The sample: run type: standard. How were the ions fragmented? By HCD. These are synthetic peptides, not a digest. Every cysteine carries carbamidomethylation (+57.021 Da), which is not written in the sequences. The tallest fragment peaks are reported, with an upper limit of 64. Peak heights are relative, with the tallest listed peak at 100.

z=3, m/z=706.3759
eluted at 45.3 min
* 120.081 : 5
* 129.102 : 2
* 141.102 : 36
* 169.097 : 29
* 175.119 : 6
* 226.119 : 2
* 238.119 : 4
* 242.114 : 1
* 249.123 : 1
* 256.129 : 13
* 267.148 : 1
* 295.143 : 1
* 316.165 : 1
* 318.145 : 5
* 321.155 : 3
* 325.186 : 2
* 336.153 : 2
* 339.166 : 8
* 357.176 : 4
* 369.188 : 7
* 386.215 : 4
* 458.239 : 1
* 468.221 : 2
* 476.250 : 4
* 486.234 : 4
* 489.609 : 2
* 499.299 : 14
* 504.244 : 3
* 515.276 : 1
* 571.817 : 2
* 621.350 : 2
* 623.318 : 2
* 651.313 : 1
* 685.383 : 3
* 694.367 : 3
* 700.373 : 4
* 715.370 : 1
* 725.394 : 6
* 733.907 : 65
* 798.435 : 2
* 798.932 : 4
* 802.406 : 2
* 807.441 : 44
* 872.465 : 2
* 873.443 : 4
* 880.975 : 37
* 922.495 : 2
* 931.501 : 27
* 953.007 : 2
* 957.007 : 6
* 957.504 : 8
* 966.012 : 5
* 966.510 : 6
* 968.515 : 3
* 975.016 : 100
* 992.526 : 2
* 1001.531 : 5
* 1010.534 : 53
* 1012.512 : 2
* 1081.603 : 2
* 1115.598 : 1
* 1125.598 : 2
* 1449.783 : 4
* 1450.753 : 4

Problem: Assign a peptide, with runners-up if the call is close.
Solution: PASTFFPQVLRASSELPNR (prob. 0.99)

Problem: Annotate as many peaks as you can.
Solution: 175.119 [y1] | 386.215 [y3] | 499.299 [y4] | 715.370 [y6] | 802.406 [y7] | 873.443 [y8] | 515.276 [y9(2+)] | 571.817 [y10(2+)] | 621.350 [y11(2+)] | 685.383 [y12(2+)] | 733.907 [y13(2+)] | 807.441 [y14(2+)] | 880.975 [y15(2+)] | 931.501 [y16(2+)] | 975.016 [y17(2+)] | 1010.534 [y18(2+)] | 169.097 [b2] | 256.129 [b3] | 357.176 [b4] | 504.244 [b5] | 651.313 [b6] | 369.188 [y3-17] | 1012.512 [y9-17] | 1125.598 [y10-17] | 1449.783 [y13-17] | 725.394 [y13-17(2+)] | 798.435 [y14-18(2+)] | 798.932 [y14-17(2+)] | 872.465 [y15-17(2+)] | 922.495 [y16-18(2+)] | 966.012 [y17-18(2+)] | 966.510 [y17-17(2+)] | 1001.531 [y18-18(2+)] | 238.119 [b3-18] | 339.166 [b4-18] | 486.234 [b5-18] | 141.102 [a2] | 476.250 [a5] | 623.318 [a6] | 700.373 [precursor-18(3+)] | 226.119 [int. PQ] | 249.123 [int. TF] | 267.148 [int. FF-28] | 295.143 [int. FF] | 318.145 [int. STF-18] | 325.186 [int. PQV] | 336.153 [int. STF] | 120.081 [Imm-F]

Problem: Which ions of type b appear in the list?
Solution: b2, b3, b4, b5 and b6.

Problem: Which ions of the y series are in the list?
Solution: y1, y3, y4, y6, y7, y8, y9, y10, y11, y12, y13, y14, y15, y16, y17 and y18.

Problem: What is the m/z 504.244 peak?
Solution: The signal at m/z 504.244 corresponds to b5, namely the first 5 residues (PASTF), charge 1+.

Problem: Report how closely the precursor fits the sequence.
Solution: A theoretical m/z of 706.3761 puts the error at -0.3 ppm.